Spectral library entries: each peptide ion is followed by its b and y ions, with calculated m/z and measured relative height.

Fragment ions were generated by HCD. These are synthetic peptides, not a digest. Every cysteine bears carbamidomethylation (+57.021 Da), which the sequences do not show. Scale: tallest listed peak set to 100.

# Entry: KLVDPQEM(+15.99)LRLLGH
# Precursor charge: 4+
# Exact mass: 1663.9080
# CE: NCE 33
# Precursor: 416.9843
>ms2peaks
156.08(100%) <y(1)+>
199.13(1%) <y(5)+++>
213.10(25%) <y(2)+>
228.64(1%) <b(4)++>
242.19(7%) <b(2)+>
298.19(2%) <y(5)++>
326.18(5%) <y(3)+>
341.25(17%) <b(3)+>
354.73(4%) <y(6)++>
371.53(1%) <y(9)+++>
403.89(8%) <y(10)+++>
409.56(1%) <b(10)+++>
439.27(9%) <y(4)+>
447.25(1%) <b(11)+++>
456.28(46%) <b(4)+>
492.77(14%) <y(8)++>
553.33(2%) <b(5)+>
556.80(5%) <y(9)++>
595.37(3%) <y(5)+>
605.32(1%) <y(10)++>
681.39(1%) <b(6)+>
708.45(4%) <y(6)+>
855.49(2%) <y(7)+>

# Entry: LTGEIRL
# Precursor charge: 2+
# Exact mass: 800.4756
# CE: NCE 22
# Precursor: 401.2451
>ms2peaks
132.10(1%) <y(1)+>
215.14(70%) <b(2)+>
265.67(1%) <y(4)++>
272.16(1%) <b(3)+>
288.20(4%) <y(2)+>
294.18(1%) <y(5)++>
335.70(4%) <b(6)++>
344.70(14%) <y(6)++>
401.29(11%) <y(3)+>
514.29(1%) <b(5)+>
530.33(4%) <y(4)+>
587.35(100%) <y(5)+>
670.39(3%) <b(6)+>
688.40(40%) <y(6)+>

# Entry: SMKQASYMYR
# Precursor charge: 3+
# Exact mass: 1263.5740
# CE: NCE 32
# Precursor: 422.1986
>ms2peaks
175.12(100%) <y(1)+>
219.08(6%) <b(2)+>
338.18(47%) <y(2)+>
347.17(4%) <b(3)+>
469.22(69%) <y(3)+>
475.23(9%) <b(4)+>
546.27(11%) <b(5)+>
719.32(15%) <y(5)+>
790.36(11%) <y(6)+>
918.41(11%) <y(7)+>

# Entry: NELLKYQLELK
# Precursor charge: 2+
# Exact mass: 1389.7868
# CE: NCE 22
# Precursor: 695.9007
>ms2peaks
147.11(29%) <y(1)+>
244.09(64%) <b(2)+>
260.20(98%) <y(2)+>
357.18(100%) <b(3)+>
389.24(15%) <y(3)+>
470.26(58%) <b(4)+>
502.32(12%) <y(4)+>
517.82(4%) <y(8)++>
566.31(17%) <b(9)++>
574.36(78%) <y(9)++>
598.36(8%) <b(5)+>
622.85(3%) <b(10)++>
630.38(17%) <y(5)+>
638.88(14%) <y(10)++>
761.42(10%) <b(6)+>
793.45(83%) <y(6)+>
889.48(12%) <b(7)+>
921.54(81%) <y(7)+>
1002.56(15%) <b(8)+>
1034.62(58%) <y(8)+>
1131.60(64%) <b(9)+>
1147.71(22%) <y(9)+>
1244.69(24%) <b(10)+>